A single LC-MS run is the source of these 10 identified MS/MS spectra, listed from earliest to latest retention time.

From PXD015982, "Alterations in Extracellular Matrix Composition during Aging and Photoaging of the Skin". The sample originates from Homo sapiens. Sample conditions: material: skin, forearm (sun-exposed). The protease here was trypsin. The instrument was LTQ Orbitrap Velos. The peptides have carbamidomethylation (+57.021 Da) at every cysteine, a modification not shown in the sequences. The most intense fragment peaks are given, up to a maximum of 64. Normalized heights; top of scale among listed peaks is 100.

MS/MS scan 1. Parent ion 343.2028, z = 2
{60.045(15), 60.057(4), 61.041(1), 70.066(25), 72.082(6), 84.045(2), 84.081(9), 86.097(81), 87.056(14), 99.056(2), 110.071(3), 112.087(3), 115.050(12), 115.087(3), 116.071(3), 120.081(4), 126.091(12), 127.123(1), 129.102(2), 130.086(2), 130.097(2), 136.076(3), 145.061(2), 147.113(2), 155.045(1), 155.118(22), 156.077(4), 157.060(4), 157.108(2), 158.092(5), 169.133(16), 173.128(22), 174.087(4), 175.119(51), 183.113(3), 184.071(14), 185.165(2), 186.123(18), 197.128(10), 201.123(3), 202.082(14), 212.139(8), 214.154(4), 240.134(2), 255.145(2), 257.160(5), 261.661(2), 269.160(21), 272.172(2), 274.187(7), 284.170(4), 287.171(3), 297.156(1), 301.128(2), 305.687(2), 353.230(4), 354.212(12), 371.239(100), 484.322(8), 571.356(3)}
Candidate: GGSLPVR
Est. probability: 95%
Peaks accounted for: [(175.12, "y1"), (274.19, "y2"), (371.24, "y3"), (484.32, "y4"), (571.36, "y5"), (115.05, "b2"), (202.08, "b3"), (157.11, "y1-H2O"), (158.09, "y1-NH3"), (257.16, "y2-NH3"), (353.23, "y3-H2O"), (354.21, "y3-NH3"), (305.69, "y6-H2O²⁺"), (184.07, "b3-H2O"), (297.16, "b4-H2O"), (87.06, "a2"), (174.09, "a3"), (145.06, "GS internal"), (169.13, "PV-CO internal"), (173.13, "SL-CO internal"), (183.11, "SL-H2O internal"), (197.13, "PV internal"), (201.12, "SL internal"), (60.05, "immonium S"), (70.07, "immonium P"), (72.08, "immonium V"), (86.10, "immonium L/I"), (112.09, "immonium R-NH3")]

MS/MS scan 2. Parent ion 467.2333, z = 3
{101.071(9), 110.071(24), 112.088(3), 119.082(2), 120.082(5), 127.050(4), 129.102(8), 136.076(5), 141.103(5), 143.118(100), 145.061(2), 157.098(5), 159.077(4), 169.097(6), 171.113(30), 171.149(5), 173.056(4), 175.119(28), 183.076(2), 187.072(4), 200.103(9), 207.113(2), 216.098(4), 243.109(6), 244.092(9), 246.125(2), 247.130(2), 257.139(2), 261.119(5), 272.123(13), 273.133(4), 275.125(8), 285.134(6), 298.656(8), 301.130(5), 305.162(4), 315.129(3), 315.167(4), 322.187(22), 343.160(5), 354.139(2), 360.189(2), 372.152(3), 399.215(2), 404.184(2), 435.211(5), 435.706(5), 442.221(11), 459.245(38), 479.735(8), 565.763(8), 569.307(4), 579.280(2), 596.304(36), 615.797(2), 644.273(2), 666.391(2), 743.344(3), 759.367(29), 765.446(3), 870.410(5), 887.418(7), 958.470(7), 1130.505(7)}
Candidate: AVVGDAQYHHFR
Est. probability: 99%
Peaks accounted for: [(175.12, "y1"), (322.19, "y2"), (459.25, "y3"), (596.30, "y4"), (298.66, "y4²⁺"), (759.37, "y5"), (887.42, "y6"), (958.47, "y7"), (479.74, "y7²⁺"), (1130.51, "y9"), (565.76, "y9²⁺"), (171.11, "b2"), (305.16, "y2-NH3"), (579.28, "y4-NH3"), (435.71, "y6-NH3²⁺"), (143.12, "a2"), (129.10, "VG-CO internal"), (145.06, "GD-CO internal"), (157.10, "VG internal"), (159.08, "DA-CO internal"), (173.06, "GD internal"), (187.07, "DA internal"), (200.10, "AQ internal"), (244.09, "GDA internal"), (247.13, "HH-CO internal"), (257.14, "HF-CO internal"), (272.12, "VGD internal"), (273.13, "YH-CO internal"), (275.13, "HH internal"), (285.13, "HF internal"), (301.13, "YH internal"), (315.13, "DAQ internal"), (343.16, "VGDA internal"), (372.15, "GDAQ internal"), (101.07, "immonium Q"), (110.07, "immonium H"), (112.09, "immonium R-NH3"), (120.08, "immonium F"), (136.08, "immonium Y")]

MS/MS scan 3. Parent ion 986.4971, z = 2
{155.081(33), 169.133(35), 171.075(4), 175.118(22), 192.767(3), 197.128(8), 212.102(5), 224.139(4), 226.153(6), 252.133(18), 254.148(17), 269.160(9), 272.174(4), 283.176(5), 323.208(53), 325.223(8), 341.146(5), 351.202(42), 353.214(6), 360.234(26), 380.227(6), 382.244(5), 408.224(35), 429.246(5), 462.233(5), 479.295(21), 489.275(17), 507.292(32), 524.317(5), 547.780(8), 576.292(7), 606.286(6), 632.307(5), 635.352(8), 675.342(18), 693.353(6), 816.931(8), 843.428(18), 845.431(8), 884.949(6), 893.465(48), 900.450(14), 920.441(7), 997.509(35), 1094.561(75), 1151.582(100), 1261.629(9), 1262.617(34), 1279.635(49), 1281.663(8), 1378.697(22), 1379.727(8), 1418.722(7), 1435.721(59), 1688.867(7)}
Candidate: GEPGPVGVQGPPGPAGEEGKR
Est. probability: 99%
Peaks accounted for: [(175.12, "y1"), (360.23, "y3"), (489.28, "y4"), (675.34, "y6"), (843.43, "y8"), (900.45, "y9"), (997.51, "y10"), (1094.56, "y11"), (547.78, "y11²⁺"), (1151.58, "y12"), (576.29, "y12²⁺"), (1279.64, "y13"), (1378.70, "y14"), (1435.72, "y15"), (1688.87, "y18"), (893.47, "y19²⁺"), (341.15, "b4"), (693.35, "b8"), (1261.63, "y13-H2O"), (1262.62, "y13-NH3"), (884.95, "y19-NH3²⁺"), (155.08, "PG internal"), (169.13, "PV-CO internal"), (197.13, "PV internal"), (252.13, "PGP internal"), (254.15, "GPV internal"), (351.20, "PGPV internal"), (408.22, "PGPVG internal"), (507.29, "PGPVGV internal")]

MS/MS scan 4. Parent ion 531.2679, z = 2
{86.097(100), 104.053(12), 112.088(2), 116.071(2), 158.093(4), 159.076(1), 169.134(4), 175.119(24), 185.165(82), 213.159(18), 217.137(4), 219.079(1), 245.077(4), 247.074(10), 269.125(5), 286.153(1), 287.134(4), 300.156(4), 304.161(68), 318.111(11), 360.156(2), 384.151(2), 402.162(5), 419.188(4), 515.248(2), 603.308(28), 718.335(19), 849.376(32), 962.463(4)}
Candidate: VIMDALDER
Est. probability: 99%
Peaks accounted for: [(175.12, "y1"), (304.16, "y2"), (419.19, "y3"), (603.31, "y5"), (718.34, "y6"), (849.38, "y7"), (962.46, "y8"), (213.16, "b2"), (158.09, "y1-NH3"), (286.15, "y2-H2O"), (287.13, "y2-NH3"), (402.16, "y3-NH3"), (515.25, "y4-NH3"), (185.17, "a2"), (219.08, "MD-CO internal"), (245.08, "DE internal"), (247.07, "MD internal"), (300.16, "DAL internal"), (318.11, "MDA internal"), (360.16, "IMD internal"), (86.10, "immonium L/I"), (104.05, "immonium M"), (112.09, "immonium R-NH3")]

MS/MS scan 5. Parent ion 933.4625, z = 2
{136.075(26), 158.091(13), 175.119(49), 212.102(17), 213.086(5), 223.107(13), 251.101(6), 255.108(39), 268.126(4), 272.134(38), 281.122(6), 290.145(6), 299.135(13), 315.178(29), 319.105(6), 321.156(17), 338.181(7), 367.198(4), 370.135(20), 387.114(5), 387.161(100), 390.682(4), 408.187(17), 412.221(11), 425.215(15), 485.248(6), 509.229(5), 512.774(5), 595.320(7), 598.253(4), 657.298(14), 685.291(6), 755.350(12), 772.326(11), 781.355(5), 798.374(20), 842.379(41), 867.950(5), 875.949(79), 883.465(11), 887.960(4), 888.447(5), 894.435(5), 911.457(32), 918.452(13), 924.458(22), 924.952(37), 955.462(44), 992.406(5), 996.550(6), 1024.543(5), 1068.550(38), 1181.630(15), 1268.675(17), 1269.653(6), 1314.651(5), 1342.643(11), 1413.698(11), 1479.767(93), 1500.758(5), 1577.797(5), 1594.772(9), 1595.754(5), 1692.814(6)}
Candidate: DRDPNSLLISCAVSYR
Est. probability: 99%
Peaks accounted for: [(175.12, "y1"), (338.18, "y2"), (425.22, "y3"), (595.32, "y5"), (755.35, "y6"), (842.38, "y7"), (955.46, "y8"), (1068.55, "y9"), (1181.63, "y10"), (1268.68, "y11"), (1479.77, "y13"), (875.95, "y15²⁺"), (272.13, "b2"), (387.16, "b3"), (598.25, "b5"), (685.29, "b6"), (798.37, "b7"), (911.46, "b8"), (1024.54, "b9"), (512.77, "b9²⁺"), (1342.64, "b12"), (158.09, "y1-NH3"), (321.16, "y2-NH3"), (408.19, "y3-NH3"), (255.11, "b2-NH3"), (370.14, "b3-NH3"), (894.44, "b8-NH3"), (657.30, "a6"), (883.47, "a8"), (996.55, "a9"), (1314.65, "a12"), (924.46, "precursor-H2O²⁺"), (924.95, "precursor-NH3²⁺"), (212.10, "PN internal"), (213.09, "DP internal"), (223.11, "SY-CO internal"), (251.10, "SY internal"), (281.12, "PNS-H2O internal"), (299.14, "PNS internal"), (319.11, "SCA internal"), (412.22, "PNSL internal"), (136.08, "immonium Y")]

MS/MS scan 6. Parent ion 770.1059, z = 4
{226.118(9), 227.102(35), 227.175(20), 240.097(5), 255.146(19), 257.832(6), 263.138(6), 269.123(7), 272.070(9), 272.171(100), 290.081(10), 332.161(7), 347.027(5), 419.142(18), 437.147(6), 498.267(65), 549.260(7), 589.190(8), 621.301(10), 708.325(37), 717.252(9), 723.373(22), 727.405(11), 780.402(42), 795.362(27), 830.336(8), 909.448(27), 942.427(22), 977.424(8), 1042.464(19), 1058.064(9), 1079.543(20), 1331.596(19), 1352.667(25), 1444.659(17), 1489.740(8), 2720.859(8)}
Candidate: SAAGFEPVPECSDGAIHSWAVEGPQPEPR
Est. probability: 90%
Peaks accounted for: [(272.17, "y2"), (498.27, "y4"), (723.37, "y6"), (780.40, "y7"), (909.45, "y8"), (1079.54, "y10"), (1352.67, "y12"), (1489.74, "y13"), (255.15, "y2-NH3"), (269.12, "b4-H2O"), (226.12, "PQ internal"), (227.10, "EP internal"), (272.07, "EC-H2O internal"), (290.08, "EC internal"), (589.19, "PECSD internal")]

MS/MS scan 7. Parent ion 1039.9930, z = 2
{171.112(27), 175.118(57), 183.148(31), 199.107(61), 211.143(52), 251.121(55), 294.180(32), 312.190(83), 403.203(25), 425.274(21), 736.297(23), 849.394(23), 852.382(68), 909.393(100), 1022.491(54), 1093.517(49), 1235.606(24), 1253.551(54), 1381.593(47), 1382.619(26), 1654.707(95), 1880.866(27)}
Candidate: TPLLGTDQCALGPSFWCR
Est. probability: 99%
Peaks accounted for: [(175.12, "y1"), (852.38, "y6"), (909.39, "y7"), (1022.49, "y8"), (1093.52, "y9"), (1253.55, "y10"), (1381.59, "y11"), (1654.71, "y14"), (1880.87, "y16"), (199.11, "b2"), (312.19, "b3"), (425.27, "b4"), (294.18, "b3-H2O"), (171.11, "a2"), (183.15, "PL-CO internal"), (211.14, "PL internal")]

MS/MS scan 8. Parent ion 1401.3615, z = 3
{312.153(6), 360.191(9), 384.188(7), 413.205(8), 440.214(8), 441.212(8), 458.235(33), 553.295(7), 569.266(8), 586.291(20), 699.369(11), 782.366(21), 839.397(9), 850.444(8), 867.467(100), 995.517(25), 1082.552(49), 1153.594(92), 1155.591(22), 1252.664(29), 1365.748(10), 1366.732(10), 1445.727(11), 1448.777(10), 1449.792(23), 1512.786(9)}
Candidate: YTLSYTAGPQGSPLSDPDVQITGNNIM(ox)LVASQPALQGPER
Est. probability: 90%
Peaks accounted for: [(458.24, "y4"), (586.29, "y5"), (699.37, "y6"), (867.47, "y8"), (995.52, "y9"), (1082.55, "y10"), (1153.59, "y11"), (1252.66, "y12"), (1365.75, "y13"), (1512.79, "y14"), (384.19, "y3-NH3"), (441.21, "y4-NH3"), (569.27, "y5-NH3"), (850.44, "y8-NH3"), (1448.78, "y14-CH4SO"), (360.19, "b3-H2O"), (782.37, "b7-H2O"), (839.40, "b8-H2O"), (312.15, "PDV internal"), (413.21, "PLSD internal"), (440.21, "PDVQ internal"), (553.30, "PDVQI internal")]

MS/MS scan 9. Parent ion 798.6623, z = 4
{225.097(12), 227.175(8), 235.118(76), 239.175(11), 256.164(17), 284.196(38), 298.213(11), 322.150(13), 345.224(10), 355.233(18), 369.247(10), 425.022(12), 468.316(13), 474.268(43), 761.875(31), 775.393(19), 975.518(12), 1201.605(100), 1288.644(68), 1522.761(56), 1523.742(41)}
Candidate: VALALLEAQAATGTIMDPHSPESLSVDEAVR
Est. probability: 90%
Peaks accounted for: [(345.22, "y3"), (474.27, "y4"), (775.39, "y7"), (975.52, "y9"), (1201.61, "y11"), (1288.64, "y12"), (1522.76, "y14"), (761.88, "y14²⁺"), (284.20, "b3"), (355.23, "b4"), (468.32, "b5"), (225.10, "HS internal"), (227.18, "LL internal"), (235.12, "PH internal"), (256.16, "ALA internal"), (298.21, "LAL internal"), (322.15, "PHS internal"), (369.25, "ALAL internal")]

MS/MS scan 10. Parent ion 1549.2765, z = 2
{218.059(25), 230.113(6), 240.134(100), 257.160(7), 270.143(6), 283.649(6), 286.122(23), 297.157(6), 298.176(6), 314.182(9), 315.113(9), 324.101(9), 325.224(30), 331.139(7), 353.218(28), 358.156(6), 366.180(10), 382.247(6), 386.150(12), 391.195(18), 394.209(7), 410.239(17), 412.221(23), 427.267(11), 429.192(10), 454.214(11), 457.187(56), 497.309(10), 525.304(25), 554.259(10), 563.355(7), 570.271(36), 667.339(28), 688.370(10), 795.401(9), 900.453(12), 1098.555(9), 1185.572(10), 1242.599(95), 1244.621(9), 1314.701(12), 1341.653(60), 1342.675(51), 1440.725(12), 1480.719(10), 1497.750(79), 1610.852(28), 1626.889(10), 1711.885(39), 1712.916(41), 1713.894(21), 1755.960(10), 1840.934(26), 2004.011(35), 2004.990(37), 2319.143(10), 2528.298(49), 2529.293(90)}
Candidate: GCPAALPLSNLYETLGVVGSTTTQLYTDR
Est. probability: 99%
Peaks accounted for: [(391.20, "y3"), (554.26, "y4"), (667.34, "y5"), (795.40, "y6"), (1098.56, "y9"), (1185.57, "y10"), (1242.60, "y11"), (1341.65, "y12"), (1440.73, "y13"), (1497.75, "y14"), (1610.85, "y15"), (1711.89, "y16"), (1840.93, "y17"), (2004.01, "y18"), (2528.30, "y23"), (218.06, "b2"), (315.11, "b3"), (386.15, "b4"), (457.19, "b5"), (570.27, "b6"), (1480.72, "y14-NH3"), (358.16, "a4"), (429.19, "a5"), (230.11, "TQ internal"), (240.13, "PAA internal"), (298.18, "PLS internal"), (353.22, "PAAL internal"), (412.22, "PLSN internal"), (525.30, "PLSNL internal"), (563.36, "PAALPL internal"), (688.37, "PLSNLY internal"), (2529.29, "y23 M+1")]